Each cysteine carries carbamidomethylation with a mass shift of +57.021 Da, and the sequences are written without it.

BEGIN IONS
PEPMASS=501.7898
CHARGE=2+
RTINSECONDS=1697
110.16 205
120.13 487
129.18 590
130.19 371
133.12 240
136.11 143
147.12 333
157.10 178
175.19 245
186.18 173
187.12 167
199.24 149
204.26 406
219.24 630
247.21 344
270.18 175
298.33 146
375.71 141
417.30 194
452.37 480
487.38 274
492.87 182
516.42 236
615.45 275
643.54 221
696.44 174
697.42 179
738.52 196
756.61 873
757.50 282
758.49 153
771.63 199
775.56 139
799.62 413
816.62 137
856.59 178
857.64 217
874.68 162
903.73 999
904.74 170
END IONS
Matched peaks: 903.73 y8, 756.61 y7, 219.24 a2, 129.18 y1-H2O, 120.13 F immonium, 452.37 y8++, 799.62 b7, 204.26 y2, 247.21 b2, 147.12 y1, 757.50 y7 isotope, 487.38 y5, 516.42 b4, 643.54 y6, 738.52 y7-H2O, 492.87 parent-H2O++, 856.59 b8, 186.18 y2-H2O, 904.74 y8 isotope
Matches: {"VFLRPGEGK": 0.99}
Molecular formula: C46H75N13O12
Monoisotopic mass: 1001.5658 Da
Error: -0.8 ppm
Bonds covered: 6 of 8
From protein: Small ribosomal subunit protein uS9 (rpsI, Q9RXY0)
Order taken from the database: P5-E7

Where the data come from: Protease for the digest: trypsin. Which fragmentation method? HCD. Expect fragment mass errors of up to 0.5 m/z.